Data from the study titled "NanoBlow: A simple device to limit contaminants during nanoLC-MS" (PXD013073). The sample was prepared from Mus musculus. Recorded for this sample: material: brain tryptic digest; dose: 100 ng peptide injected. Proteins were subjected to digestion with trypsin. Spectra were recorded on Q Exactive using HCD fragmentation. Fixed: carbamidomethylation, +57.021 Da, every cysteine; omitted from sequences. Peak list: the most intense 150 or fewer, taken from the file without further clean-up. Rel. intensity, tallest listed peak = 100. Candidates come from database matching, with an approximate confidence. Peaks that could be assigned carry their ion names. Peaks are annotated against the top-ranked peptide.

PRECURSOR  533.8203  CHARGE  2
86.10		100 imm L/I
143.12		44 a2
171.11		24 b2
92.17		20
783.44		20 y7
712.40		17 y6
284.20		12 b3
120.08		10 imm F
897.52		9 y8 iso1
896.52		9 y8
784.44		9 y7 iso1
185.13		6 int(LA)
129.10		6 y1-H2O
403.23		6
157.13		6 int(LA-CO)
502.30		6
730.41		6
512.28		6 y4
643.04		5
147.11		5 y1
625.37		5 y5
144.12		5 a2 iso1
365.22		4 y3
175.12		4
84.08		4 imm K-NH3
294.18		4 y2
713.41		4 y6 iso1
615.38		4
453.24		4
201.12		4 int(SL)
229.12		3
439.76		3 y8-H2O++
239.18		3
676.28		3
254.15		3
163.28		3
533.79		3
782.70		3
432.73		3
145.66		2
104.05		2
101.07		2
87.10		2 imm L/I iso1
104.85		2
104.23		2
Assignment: GLLASLFAFK, 0.99
Modified residues: none; Formula: C53H83N11O12; Monoisotopic mass: 1065.6223 Da; Explained intensity: 78%; Bonds covered: 8 of 9; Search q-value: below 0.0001; Neutral mass: 1065.626 Da